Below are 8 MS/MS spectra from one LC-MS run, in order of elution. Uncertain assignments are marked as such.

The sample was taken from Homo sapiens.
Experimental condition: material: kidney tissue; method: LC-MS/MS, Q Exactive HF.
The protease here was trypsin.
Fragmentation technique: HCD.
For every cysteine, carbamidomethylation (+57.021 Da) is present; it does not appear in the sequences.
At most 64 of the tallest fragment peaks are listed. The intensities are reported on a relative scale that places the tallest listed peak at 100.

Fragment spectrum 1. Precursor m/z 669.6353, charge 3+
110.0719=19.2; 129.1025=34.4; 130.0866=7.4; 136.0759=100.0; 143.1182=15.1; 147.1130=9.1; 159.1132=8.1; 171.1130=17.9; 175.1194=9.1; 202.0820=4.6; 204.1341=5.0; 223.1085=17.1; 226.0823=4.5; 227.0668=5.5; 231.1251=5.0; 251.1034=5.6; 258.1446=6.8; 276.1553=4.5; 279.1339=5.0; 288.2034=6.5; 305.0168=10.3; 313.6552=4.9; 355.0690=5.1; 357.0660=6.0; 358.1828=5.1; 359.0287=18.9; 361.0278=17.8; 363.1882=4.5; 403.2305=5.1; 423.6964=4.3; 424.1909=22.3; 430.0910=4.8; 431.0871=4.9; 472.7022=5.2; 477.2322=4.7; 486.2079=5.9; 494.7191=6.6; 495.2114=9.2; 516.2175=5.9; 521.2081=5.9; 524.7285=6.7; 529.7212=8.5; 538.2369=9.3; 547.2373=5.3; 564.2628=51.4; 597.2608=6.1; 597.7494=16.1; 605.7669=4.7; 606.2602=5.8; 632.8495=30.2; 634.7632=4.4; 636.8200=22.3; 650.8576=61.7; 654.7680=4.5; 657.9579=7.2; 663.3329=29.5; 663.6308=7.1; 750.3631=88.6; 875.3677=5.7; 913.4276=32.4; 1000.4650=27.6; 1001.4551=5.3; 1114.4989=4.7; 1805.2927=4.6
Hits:
1. QDKHYGYNSYSVSNSEK selected as M+1 (90%)
Fragment matches: imm Y 136.0759, y_7 750.3631, y_5 564.2628, y_1-H2O 129.1025, y_8 913.4276, y_6 663.3329, y_9 1000.4650, imm H 110.0719, internal-SY-CO 223.1085, b_9-H2O^2 538.2369, b_8-NH3^2 495.2114, y_1 147.1130, y_1-NH3 130.0866, parent-NH3^3 663.6308, y_2-H2O 258.1446, b_8-H2O^2 494.7191, b_7-NH3 875.3677, internal-SY 251.1034, b_2-NH3 227.0668, b_9^2 547.2373, y_10 1114.4989, y_4 477.2322, internal-NS 202.0820, y_3 363.1882, y_2 276.1553, b_2-H2O 226.0823

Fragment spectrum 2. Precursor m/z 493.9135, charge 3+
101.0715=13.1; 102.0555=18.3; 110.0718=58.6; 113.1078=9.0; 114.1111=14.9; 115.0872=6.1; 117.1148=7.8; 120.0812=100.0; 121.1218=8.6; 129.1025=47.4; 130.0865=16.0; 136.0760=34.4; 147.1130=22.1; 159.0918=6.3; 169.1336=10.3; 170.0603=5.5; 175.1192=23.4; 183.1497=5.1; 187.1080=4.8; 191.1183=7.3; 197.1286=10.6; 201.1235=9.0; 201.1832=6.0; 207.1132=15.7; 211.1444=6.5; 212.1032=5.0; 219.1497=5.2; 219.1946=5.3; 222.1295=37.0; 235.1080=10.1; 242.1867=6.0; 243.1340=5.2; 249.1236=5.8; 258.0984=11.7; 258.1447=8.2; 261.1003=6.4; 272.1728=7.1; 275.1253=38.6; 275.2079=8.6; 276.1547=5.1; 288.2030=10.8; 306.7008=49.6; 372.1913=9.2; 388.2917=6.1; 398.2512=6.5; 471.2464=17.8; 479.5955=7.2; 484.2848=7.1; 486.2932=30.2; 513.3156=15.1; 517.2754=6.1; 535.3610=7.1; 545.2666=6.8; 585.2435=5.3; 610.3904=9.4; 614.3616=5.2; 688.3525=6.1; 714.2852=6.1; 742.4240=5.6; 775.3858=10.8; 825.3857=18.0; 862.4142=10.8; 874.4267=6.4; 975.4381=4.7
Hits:
1. HHPVFSSSDPLEK (99%)
Fragment matches: imm F 120.0812, imm H 110.0718, y_1-H2O 129.1025, b_2 275.1253, y_4 486.2932, y_1 147.1130, imm E 102.0555, b_4 471.2464, y_1-NH3 130.0865, y_8 862.4142, y_7 775.3858, y_2-H2O 258.1447, y_6 688.3525, y_2 276.1547

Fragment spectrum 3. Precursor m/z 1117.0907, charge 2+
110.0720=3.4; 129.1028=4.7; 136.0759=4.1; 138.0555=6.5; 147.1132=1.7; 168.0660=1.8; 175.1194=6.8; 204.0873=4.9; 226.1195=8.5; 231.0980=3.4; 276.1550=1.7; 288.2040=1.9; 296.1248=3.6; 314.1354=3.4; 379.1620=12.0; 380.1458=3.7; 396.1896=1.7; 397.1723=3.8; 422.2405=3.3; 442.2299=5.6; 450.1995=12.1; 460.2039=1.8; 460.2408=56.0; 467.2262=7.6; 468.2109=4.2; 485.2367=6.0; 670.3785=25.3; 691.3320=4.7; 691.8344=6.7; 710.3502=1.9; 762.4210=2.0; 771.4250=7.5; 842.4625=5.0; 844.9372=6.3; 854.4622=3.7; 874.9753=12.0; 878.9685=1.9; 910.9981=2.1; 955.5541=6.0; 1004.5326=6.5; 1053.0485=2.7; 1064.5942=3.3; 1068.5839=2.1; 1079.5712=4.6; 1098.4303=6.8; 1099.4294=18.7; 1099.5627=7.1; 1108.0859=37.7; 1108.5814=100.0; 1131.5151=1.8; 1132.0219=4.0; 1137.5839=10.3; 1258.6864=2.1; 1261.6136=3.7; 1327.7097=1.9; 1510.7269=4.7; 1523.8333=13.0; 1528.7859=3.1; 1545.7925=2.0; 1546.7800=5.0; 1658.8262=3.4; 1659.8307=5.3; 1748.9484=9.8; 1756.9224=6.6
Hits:
1. QPSTAPQPVKEDIATPLPSEK (99%)
Fragment matches: parent-NH3^2 1108.5814, y_4 460.2408, parent-H2O^2 1108.0859, y_6 670.3785, y_14 1523.8333, y_16^2 874.9753, y_16 1748.9484, b_2 226.1195, b_5-H2O 467.2262, y_7 771.4250, b_17-NH3 1756.9224, y_19^2 1004.5326, b_5 485.2367, y_9 955.5541, y_4-H2O 442.2299, b_15-NH3 1546.7800, y_8 842.4625, y_1-H2O 129.1028, b_5-NH3 468.2109, b_4-NH3 397.1723, b_12-NH3 1261.6136, b_3-NH3 296.1248, internal-PSE 314.1354, internal-PQPV 422.2405, y_14^2 762.4210, b_15-H2O 1545.7925, b_7 710.3502, b_17-NH3^2 878.9685, y_12 1327.7097, y_2 276.1550, b_4-H2O 396.1896, y_1 147.1132

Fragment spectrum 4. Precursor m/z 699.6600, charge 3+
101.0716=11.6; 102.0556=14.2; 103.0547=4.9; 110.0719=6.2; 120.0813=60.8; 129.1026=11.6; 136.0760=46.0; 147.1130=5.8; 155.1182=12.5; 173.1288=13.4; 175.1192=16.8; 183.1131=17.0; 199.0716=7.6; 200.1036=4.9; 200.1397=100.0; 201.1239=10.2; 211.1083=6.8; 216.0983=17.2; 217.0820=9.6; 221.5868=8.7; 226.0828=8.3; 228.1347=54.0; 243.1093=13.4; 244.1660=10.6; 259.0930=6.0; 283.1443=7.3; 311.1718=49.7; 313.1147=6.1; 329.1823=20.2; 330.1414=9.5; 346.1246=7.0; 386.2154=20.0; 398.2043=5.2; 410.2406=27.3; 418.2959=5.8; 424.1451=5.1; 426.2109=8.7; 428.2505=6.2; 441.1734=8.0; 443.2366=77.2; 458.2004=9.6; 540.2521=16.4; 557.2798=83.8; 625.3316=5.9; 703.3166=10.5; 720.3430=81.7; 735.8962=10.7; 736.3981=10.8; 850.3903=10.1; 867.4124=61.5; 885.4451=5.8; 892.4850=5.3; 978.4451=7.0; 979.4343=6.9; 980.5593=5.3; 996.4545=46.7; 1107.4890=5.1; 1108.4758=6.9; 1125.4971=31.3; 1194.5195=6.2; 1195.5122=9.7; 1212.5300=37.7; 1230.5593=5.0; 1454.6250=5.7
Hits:
1. NLTVSQNQSEEFYNGPNR (99%)
Fragment matches: a_2 200.1397, y_5 557.2798, y_6 720.3430, y_4 443.2366, y_7 867.4124, imm F 120.0813, b_2 228.1347, b_3-H2O 311.1718, y_8 996.4545, imm Y 136.0760, y_10 1212.5300, y_9 1125.4971, b_4-H2O 410.2406, b_3 329.1823, y_3 386.2154, internal-SQ 216.0983, internal-TV-H2O 183.1131, y_1 175.1192, y_5-NH3 540.2521, imm E 102.0556, internal-QN 243.1093, internal-TV-CO 173.1288, imm Q 101.0716, y_6-NH3 703.3166, internal-TV 201.1239, y_7-NH3 850.3903, y_10-NH3 1195.5122, internal-SE 217.0820, internal-SQNQ 458.2004, internal-SQN 330.1414, y_4-NH3 426.2109, internal-SE-H2O 199.0716, y_8-H2O 978.4451, internal-SEE 346.1246, y_8-NH3 979.4343, y_9-NH3 1108.4758, b_2-NH3 211.1083, b_4 428.2505, y_10-H2O 1194.5195, internal-EE 259.0930, b_6-H2O 625.3316, b_8 885.4451, y_12 1454.6250, y_9-H2O 1107.4890, b_11 1230.5593

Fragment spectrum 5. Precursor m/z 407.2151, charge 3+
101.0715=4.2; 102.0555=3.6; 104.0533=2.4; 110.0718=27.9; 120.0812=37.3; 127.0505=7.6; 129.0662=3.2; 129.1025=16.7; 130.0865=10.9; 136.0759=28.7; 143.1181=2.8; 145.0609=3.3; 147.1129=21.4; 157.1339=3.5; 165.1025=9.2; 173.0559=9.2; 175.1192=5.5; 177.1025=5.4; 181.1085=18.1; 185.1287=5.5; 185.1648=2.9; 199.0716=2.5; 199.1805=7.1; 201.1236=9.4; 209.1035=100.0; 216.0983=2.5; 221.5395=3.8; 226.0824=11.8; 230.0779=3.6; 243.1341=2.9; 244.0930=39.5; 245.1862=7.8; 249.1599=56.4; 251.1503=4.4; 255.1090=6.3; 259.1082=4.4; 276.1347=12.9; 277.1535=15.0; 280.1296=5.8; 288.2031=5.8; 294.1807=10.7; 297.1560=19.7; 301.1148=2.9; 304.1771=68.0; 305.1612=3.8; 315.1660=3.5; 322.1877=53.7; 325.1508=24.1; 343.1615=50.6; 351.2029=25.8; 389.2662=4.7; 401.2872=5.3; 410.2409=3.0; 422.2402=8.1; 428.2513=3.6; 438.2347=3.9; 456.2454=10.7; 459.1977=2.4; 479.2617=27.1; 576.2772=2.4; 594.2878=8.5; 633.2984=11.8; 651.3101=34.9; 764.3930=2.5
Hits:
1. ENVLIGDGAGFK (99%)
Fragment matches: b_3 343.1615, b_2 244.0930, imm F 120.0812, y_7 651.3101, y_5 479.2617, y_3 351.2029, b_3-H2O 325.1508, y_1 147.1129, y_1-H2O 129.1025, y_2-NH3 277.1535, internal-AGF 276.1347, y_7-H2O 633.2984, b_2-H2O 226.0824, y_1-NH3 130.0865, b_4 456.2454, y_2 294.1807, y_6 594.2878, y_4 422.2402, b_4-H2O 438.2347, a_1 102.0555, internal-GDG 230.0779, a_4 428.2513, a_3 315.1660, internal-GDGA 301.1148, y_8 764.3930, a_2 216.0983, y_6-H2O 576.2772

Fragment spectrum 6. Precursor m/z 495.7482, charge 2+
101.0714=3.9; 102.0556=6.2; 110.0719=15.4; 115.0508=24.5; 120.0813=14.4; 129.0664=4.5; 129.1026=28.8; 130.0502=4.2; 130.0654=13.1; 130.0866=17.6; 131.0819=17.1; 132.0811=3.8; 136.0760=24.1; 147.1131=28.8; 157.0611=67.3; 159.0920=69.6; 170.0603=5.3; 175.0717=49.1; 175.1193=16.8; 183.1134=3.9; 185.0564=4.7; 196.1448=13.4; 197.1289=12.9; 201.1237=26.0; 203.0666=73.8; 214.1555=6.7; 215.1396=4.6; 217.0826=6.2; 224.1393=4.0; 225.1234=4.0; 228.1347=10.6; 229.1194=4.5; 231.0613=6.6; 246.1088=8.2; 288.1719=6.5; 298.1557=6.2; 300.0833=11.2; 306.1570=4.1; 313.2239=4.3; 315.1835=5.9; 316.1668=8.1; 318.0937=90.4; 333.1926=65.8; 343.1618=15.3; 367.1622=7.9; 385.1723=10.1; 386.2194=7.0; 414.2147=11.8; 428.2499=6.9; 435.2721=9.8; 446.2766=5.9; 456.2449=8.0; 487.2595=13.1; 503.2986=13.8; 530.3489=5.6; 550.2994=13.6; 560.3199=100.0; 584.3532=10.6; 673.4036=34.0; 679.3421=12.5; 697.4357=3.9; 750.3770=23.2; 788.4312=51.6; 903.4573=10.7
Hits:
1. SN(+0.98)DIGGLWK (60%)
2. SDDIGGLWK (40%)
Fragment matches for the first candidate: y_5 560.3199, b_3 318.0937, b_2 203.0666, imm W 159.0920, y_2 333.1926, y_7 788.4312, a_2 175.0717, y_6 673.4036, y_1-H2O 129.1026, y_1 147.1131, internal-DI-CO 201.1237, internal-GG 115.0508, y_1-NH3 130.0866, internal-DIGG 343.1618, y_4 503.2986, internal-GGLW 414.2147, b_3-H2O 300.0833, y_8 903.4573, internal-IGG 228.1347, y_2-NH3 316.1668, internal-N(+0.98)D 231.0613, y_2-H2O 315.1835, y_3 446.2766, b_2-H2O 185.0564, internal-DI 229.1194

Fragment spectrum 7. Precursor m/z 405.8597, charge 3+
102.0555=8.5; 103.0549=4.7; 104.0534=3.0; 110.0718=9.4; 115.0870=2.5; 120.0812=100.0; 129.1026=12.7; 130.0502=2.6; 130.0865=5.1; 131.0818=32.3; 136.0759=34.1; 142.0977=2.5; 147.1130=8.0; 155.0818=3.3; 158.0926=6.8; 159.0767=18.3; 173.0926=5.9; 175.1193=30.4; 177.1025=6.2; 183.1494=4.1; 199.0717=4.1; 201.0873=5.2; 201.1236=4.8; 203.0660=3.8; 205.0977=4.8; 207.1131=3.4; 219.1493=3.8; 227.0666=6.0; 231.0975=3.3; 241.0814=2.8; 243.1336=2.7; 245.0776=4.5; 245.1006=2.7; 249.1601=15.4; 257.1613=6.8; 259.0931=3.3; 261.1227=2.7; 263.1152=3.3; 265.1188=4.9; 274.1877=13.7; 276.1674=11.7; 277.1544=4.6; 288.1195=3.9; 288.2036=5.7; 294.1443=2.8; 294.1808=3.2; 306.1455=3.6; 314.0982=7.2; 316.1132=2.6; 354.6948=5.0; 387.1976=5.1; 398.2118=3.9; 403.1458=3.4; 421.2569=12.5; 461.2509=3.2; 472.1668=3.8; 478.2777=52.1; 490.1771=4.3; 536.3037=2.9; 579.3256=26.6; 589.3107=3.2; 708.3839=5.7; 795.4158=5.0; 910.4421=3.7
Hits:
1. SAEDSFTGFVR (99%)
Fragment matches: imm F 120.0812, y_4 478.2777, a_2 131.0818, y_1 175.1193, y_5 579.3256, b_2 159.0767, y_2 274.1877, y_3 421.2569, imm E 102.0555, y_1-NH3 158.0926, y_2-NH3 257.1613, internal-GF-CO 177.1025, internal-ED-H2O 227.0666, internal-AE-CO 173.0926, y_6-H2O 708.3839, internal-AE 201.0873, y_6-H2O^2 354.6948, y_7-H2O 795.4158, internal-GF 205.0977, internal-ED 245.0776, b_5 490.1771, b_3 288.1195, y_7-H2O^2 398.2118, internal-DS 203.0660, b_5-H2O 472.1668, y_8-H2O 910.4421, internal-FTG 306.1455, b_4 403.1458, y_4-NH3 461.2509, internal-AED 316.1132

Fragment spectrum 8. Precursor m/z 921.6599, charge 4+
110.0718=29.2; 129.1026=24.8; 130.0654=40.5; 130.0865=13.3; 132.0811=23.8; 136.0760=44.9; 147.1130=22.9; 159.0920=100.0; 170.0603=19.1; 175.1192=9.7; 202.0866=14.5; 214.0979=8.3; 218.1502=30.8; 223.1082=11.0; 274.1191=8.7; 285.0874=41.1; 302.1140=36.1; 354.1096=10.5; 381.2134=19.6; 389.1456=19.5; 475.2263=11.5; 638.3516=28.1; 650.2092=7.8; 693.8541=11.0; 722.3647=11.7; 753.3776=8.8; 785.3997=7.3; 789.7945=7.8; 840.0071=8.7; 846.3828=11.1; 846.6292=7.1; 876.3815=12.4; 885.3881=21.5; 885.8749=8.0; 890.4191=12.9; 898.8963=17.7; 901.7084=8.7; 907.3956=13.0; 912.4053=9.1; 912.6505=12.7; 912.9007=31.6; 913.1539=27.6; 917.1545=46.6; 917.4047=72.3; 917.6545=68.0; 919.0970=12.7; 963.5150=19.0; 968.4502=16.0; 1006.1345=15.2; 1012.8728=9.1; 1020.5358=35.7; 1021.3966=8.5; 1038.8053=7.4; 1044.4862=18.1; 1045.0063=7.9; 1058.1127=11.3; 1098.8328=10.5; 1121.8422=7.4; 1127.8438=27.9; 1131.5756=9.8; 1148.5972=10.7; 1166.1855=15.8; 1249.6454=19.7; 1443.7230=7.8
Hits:
1. WDSYDNFSGHRDDGMEEVVGHTQGPLDGSLYAK selected as M+1 (90%)
Fragment matches: imm W 159.0920, parent-NH3^4 iso1 917.4047, parent-NH3^4 iso2 917.6545, parent-NH3^4 917.1545, imm Y 136.0760, b_2 302.1140, y_10 1020.5358, y_2 218.1502, imm H 110.0718, y_6 638.3516, y_31^3 1127.8438, y_1-H2O 129.1026, y_1 147.1130, y_12 1249.6454, y_3 381.2134, b_3 389.1456, y_9 963.5150, y_32^3 1166.1855, y_28^3 1006.1345, y_1-NH3 130.0865, y_26^3 919.0970, y_14^2 722.3647, y_13^2 693.8541, y_11 1148.5972, y_30^3 1098.8328, y_11-NH3 1131.5756, b_17-NH3^2 1012.8728, y_7 753.3776, a_2 274.1191, b_13-NH3^2 789.7945, y_14 1443.7230